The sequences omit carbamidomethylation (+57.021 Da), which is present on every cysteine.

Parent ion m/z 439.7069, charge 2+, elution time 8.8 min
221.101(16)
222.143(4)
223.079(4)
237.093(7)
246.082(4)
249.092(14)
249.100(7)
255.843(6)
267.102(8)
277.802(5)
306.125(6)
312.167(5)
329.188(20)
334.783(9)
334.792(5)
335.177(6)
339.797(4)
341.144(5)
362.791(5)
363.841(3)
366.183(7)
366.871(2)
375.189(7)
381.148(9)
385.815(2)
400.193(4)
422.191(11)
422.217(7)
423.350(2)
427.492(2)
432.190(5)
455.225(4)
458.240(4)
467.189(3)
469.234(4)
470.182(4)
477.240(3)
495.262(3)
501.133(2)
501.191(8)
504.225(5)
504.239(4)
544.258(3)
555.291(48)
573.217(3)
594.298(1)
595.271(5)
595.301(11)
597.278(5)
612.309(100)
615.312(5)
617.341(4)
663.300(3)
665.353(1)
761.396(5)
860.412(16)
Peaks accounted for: b(2)-H2O 249.100; b(3)-H2O 306.125; y(3)-NH3 312.167; y(3) 329.188; internal GPEG 341.144; y(7)-H2O²⁺ 366.183; y(7)²⁺ 375.189; y(4) 458.240; y(5) 555.291; y(6)-H2O 594.298; y(6) 612.309
Best match: EHGPEGPR
Estimated probability: 99%
Runners-up: none in contention
Modified residues: none
Share of listed intensity explained: 46%
Cleavages seen: 5 of 7
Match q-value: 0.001
Source protein: Molybdopterin synthase catalytic subunit (moaE, Q9AC50)
Taxon: Caulobacter vibrioides
Precursor neutral mass: 877.399 Da

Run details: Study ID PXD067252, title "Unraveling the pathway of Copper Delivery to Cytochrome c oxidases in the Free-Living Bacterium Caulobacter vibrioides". Sample source (organism): Caulobacter vibrioides NA1000. Recorded for this sample: strain: NA1000; material: whole cells. Digest: trypsin. Acquired on timsTOF Pro.